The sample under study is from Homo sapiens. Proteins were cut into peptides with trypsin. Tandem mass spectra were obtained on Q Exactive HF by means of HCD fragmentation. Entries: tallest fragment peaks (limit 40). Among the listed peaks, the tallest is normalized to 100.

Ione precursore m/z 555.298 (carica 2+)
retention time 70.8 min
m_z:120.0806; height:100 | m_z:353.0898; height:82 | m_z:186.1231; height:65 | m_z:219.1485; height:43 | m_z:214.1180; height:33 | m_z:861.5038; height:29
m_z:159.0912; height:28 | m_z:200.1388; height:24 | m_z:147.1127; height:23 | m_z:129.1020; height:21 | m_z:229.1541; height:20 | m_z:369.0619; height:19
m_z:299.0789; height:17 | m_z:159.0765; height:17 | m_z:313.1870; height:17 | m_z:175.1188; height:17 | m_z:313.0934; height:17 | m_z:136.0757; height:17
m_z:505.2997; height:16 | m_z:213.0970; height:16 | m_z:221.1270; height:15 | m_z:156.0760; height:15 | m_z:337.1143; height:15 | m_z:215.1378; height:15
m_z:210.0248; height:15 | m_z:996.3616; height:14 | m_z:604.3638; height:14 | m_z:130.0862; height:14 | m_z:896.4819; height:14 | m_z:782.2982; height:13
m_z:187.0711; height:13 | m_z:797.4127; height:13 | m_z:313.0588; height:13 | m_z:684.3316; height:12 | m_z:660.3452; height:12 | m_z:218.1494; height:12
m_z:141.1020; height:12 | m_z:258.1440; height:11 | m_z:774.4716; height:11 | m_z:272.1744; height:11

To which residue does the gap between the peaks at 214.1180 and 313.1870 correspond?
The gap equals 99.0690 and corresponds to valine (V), which has a residue mass of 99.0684.

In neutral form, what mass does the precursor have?
1108.581 Da; that is (m/z − 1.00728) times 2.

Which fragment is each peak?
156.0760 is y1 +H, 213.0970 is y2 +G, 684.3316 is y6, 797.4127 is y7 +L, 896.4819 is y8 +V, 214.1180 is b2 +NV, 313.1870 is b3 +V, 186.1231 is a2

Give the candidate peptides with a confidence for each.
NVVLQTLEGH (99%)

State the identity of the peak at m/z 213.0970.
Ion y2 is the peak at m/z 213.0970: the last 2 residues (GH), charge 1+.

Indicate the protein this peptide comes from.
Flotillin-2 (FLOT2, Q14254), residues 101 to 110.

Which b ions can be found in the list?
b2 and b3.

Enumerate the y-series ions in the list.
y1, y2, y6, y7 and y8.